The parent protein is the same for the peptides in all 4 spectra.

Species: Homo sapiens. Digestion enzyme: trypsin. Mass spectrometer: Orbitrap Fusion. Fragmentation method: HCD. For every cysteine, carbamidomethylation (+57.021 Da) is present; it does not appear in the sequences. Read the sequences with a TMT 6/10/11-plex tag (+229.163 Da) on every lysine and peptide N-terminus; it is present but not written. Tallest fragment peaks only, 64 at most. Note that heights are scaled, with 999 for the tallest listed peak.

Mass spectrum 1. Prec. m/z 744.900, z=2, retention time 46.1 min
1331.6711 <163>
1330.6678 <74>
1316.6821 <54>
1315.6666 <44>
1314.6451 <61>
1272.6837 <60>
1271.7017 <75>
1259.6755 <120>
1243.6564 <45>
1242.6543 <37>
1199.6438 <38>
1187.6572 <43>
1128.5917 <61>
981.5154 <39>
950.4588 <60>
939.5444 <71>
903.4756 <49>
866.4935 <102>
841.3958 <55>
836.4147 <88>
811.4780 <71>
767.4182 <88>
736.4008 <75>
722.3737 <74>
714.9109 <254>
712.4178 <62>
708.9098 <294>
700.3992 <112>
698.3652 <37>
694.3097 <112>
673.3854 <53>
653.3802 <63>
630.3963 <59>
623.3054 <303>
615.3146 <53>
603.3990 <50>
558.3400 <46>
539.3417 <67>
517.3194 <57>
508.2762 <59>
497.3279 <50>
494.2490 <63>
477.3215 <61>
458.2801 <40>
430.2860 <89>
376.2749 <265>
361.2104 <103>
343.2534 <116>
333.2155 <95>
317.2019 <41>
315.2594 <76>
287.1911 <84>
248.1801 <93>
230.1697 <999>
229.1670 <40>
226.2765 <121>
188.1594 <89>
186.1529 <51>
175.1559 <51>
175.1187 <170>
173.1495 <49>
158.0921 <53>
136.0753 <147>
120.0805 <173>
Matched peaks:
- y1 +K, 376.2749
- y2 +Y, 539.3417
- y3 +N, 653.3802
- y4 +N, 767.4182
- y5 +V, 866.4935
- y6 +D, 981.5154
- y7 +F, 1128.5917
- b1 +M, 361.2104
- b2 +F, 508.2762
- b3 +D, 623.3054
- b4 +V, 722.3737
- b5 +N, 836.4147
- b6 +N, 950.4588
- a1, 333.2155
- immonium F, 120.0805
- immonium Y, 136.0753
- intact tag, 230.1697
Proposed peptides:
#1 MFDVNNYK (confidence 0.99)

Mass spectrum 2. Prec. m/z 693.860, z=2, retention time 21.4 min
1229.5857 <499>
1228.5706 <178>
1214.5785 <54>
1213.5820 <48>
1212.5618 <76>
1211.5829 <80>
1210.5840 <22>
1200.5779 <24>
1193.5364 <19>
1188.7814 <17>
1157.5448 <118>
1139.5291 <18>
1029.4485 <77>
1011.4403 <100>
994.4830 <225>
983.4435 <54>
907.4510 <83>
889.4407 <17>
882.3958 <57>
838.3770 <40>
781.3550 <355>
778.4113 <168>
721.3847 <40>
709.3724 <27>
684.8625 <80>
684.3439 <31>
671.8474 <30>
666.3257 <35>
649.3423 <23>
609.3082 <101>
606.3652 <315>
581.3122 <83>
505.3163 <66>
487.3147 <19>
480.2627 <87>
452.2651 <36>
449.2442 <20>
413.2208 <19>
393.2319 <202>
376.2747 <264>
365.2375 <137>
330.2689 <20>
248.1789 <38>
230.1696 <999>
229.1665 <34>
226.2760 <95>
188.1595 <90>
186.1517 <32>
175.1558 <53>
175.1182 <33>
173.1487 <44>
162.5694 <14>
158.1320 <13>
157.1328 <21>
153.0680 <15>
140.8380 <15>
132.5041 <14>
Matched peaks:
- y1 +K, 376.2747
- y2 +E, 505.3163
- y3 +T, 606.3652
- y4 +D, 721.3847
- y5 +G, 778.4113
- y6 +E, 907.4510
- y7 +S, 994.4830
- b1 +Y, 393.2319
- b2 +S, 480.2627
- b3 +E, 609.3082
- b4 +G, 666.3257
- b5 +D, 781.3550
- b6 +T, 882.3958
- b7 +E, 1011.4403
- y6-H2O, 889.4407
- a1, 365.2375
- a2, 452.2651
- a3, 581.3122
- a7, 983.4435
- intact tag, 230.1696
Proposed peptides:
#1 YSEGDTEK (confidence 0.99)

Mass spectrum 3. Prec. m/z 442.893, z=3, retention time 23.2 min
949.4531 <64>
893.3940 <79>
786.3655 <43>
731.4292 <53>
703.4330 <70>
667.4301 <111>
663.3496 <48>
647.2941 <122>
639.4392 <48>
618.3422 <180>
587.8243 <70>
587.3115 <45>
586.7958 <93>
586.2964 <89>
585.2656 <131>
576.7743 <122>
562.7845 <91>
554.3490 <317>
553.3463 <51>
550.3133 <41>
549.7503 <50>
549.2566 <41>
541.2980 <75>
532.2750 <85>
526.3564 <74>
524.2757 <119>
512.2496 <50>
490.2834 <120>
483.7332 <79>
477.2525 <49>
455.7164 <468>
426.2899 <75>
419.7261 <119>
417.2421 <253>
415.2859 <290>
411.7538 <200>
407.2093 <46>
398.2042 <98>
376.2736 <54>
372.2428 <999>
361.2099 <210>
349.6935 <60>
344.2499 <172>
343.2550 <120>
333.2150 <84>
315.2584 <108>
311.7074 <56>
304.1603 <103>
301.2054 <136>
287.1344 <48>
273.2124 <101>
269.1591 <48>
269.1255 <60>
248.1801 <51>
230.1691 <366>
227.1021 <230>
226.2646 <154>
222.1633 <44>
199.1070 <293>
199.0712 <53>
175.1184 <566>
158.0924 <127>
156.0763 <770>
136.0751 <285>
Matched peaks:
- y1 +R, 175.1184
- y2 +E, 304.1603
- y3 +L, 417.2421
- y4 +D, 532.2750
- y5 +D, 647.2941
- y7++ +YR, 483.7332
- b1 +M, 361.2099
- b2 +Y, 524.2757
- b4++ +RD, 398.2042
- b5++ +D, 455.7164
- b7++ +LE, 576.7743
- y1-NH3, 158.0924
- y2-NH3, 287.1344
- y6-NH3, 786.3655
- b3-NH3, 663.3496
- b5-NH3, 893.3940
- a1, 333.2150
- immonium Y, 136.0751
- intact tag, 230.1691
Proposed peptides:
#1 MYRDDLER (confidence 0.99)

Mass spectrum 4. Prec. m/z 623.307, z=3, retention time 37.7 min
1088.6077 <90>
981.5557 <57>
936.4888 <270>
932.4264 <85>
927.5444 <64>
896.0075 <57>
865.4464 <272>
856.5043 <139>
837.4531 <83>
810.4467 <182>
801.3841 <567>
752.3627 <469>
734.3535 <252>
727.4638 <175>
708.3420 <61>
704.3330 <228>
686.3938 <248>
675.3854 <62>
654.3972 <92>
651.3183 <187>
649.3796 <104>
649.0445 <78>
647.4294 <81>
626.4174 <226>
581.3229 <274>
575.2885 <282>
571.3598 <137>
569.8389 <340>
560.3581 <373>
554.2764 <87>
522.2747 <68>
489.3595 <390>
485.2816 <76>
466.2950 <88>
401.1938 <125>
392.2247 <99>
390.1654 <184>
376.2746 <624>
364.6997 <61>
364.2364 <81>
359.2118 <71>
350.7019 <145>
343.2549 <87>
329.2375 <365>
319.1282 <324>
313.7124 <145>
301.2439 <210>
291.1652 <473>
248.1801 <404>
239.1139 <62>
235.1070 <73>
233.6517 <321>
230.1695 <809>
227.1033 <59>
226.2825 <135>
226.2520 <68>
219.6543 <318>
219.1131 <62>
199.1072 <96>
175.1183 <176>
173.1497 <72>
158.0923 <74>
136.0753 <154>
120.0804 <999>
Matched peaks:
- y1 +R, 175.1183
- y6, 575.2885
- y7 +E, 704.3330
- y8 +P, 801.3841
- y8++, 401.1938
- y9 +M, 932.4264
- b1 +E, 359.2118
- b2 +Y, 522.2747
- b3 +E, 651.3183
- b4 +T, 752.3627
- b5 +L, 865.4464
- b6 +A, 936.4888
- y1-NH3, 158.0923
- b4-H2O, 734.3535
- a5, 837.4531
- immonium Y, 136.0753
- intact tag, 230.1695
Proposed peptides:
#1 EYETLAMPEGSQAGR (confidence 0.99)

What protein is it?
Transcription termination factor 1 (TTF1, Q15361).

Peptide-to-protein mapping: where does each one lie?
EYETLAMPEGSQAGR (230-244), MYRDDLER (516-523), MFDVNNYK (610-617), YSEGDTEK (620-627).

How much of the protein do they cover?
39 of 905 residues, which is 4%.